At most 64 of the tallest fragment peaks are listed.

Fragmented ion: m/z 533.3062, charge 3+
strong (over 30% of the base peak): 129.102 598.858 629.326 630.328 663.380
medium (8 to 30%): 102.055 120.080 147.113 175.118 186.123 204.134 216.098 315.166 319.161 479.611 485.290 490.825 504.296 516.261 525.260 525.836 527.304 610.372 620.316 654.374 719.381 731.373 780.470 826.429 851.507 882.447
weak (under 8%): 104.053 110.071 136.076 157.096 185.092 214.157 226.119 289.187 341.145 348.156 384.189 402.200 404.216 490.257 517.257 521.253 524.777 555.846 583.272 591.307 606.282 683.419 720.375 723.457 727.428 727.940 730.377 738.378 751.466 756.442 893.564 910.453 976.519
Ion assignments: 175.118 (y1); 490.825 (y8²⁺); 598.858 (y10²⁺); 663.380 (y11²⁺); 727.428 (y12²⁺); 485.290 (y12³⁺); 504.296 (y13³⁺); 402.200 (b4); 751.466 (y6-NH3); 654.374 (y11-H2O²⁺); 384.189 (b4-H2O); 527.304 (prec-H2O³⁺); 315.166 (int GKE); 102.055 (imm(E))
Proposed peptide: SGKESELVLRVPQR
Posterior probability: 90%
Also possible: none close
Modifications: none
Formula: C68H120N22O22
Monoisotopic mass: 1596.8948 Da
Cleavages seen: 6 of 13
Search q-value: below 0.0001
Organism: Akkermansia muciniphila
Apparently also in the isolation window: MKVETFETPQDAAK [z=3] - 147.113 (y1); 289.187 (y3); 404.216 (y4); 629.326 (y6); 730.377 (y7)

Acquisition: Organism of origin: Akkermansia muciniphila ATCC BAA-835. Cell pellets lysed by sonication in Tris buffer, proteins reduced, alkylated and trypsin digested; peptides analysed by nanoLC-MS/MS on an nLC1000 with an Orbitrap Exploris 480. Experimental condition: strain: MucT (ATCC BAA-835); material: cells; medium: basal medium; treatment: vehicle control; time: 12 h. The protein sample was treated with trypsin for digestion. Acquisition details: instrument Orbitrap Exploris 480, fragmentation HCD.